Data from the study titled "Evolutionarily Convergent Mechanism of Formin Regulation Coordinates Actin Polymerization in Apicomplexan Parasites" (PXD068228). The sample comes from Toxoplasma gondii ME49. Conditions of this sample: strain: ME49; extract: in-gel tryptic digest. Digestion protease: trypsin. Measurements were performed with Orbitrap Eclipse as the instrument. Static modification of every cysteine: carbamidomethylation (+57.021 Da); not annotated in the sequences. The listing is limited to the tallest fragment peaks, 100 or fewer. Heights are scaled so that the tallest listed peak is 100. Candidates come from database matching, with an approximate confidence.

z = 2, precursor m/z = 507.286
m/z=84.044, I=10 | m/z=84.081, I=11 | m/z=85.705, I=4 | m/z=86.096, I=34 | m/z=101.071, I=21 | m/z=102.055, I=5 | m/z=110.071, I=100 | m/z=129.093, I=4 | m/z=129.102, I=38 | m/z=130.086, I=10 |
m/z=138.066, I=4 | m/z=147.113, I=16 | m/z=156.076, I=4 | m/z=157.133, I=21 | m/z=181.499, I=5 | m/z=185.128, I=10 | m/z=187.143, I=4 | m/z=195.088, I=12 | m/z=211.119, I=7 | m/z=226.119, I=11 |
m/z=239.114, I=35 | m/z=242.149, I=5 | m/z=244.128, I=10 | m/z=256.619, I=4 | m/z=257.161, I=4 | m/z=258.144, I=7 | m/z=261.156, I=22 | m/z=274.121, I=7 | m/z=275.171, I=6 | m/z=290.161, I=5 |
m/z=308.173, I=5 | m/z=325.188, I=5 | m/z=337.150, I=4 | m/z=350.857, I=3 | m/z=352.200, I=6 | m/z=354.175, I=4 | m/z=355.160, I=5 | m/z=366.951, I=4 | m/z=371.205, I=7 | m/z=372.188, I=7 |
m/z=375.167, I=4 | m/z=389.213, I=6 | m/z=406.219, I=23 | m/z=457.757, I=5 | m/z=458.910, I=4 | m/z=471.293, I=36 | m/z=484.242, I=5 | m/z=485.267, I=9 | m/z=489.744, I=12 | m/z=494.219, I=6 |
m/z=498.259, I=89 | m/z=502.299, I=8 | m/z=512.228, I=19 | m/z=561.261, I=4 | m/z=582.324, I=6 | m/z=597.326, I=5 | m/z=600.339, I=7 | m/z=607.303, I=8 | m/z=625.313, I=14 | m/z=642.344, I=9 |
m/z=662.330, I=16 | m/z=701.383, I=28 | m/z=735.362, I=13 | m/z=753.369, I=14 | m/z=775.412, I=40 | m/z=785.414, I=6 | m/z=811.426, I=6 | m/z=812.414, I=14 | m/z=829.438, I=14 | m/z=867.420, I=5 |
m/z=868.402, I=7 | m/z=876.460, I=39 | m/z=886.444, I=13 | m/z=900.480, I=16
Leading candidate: LAQTEPVQK
Posterior probability: 0.99
PTMs: none | Elemental formula: C44H76N12O15 | Calculated monoisotopic mass: 1012.5553 Da | Matched intensity: 35% | Cleavages seen: 7 of 8 | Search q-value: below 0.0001 | Taxon: Toxoplasma gondii | Observed mass: 1012.557 Da | Stretches of unproven order: P6-V7
Peak identities: y1-H2O (129.102) | y4 (471.293) | imm(L/I) (86.096) | y6 (701.383) | y7-H2O++ (406.219) | imm(Q) (101.071) | a2 (157.133) | y8 (900.480) | y1 (147.113) | y7-NH3 (812.414) | y7 (829.438) | imm(K-NH3) (84.081) | b2 (185.128) | y1-NH3 (130.086) | imm(E-H2O) (84.044) | y2-NH3 (258.144) | y5 (600.339) | y5-H2O (582.324) | y7-H2O (811.426) | y2 (275.171) | imm(E) (102.055) | PVQ internal (325.188) | y2-H2O (257.161)
Likely interfering peptide: HTLCLQNK, charge 2, m/z 507.26; its peaks: b2 (239.114) | y2 (261.156) | b3 (352.200) | y3 (389.213) | y4 (502.299) | b4 (512.228) | b5 (625.313) | y5 (662.330) | b6 (753.369) | y6 (775.412) | b7 (867.420) | y7 (876.460)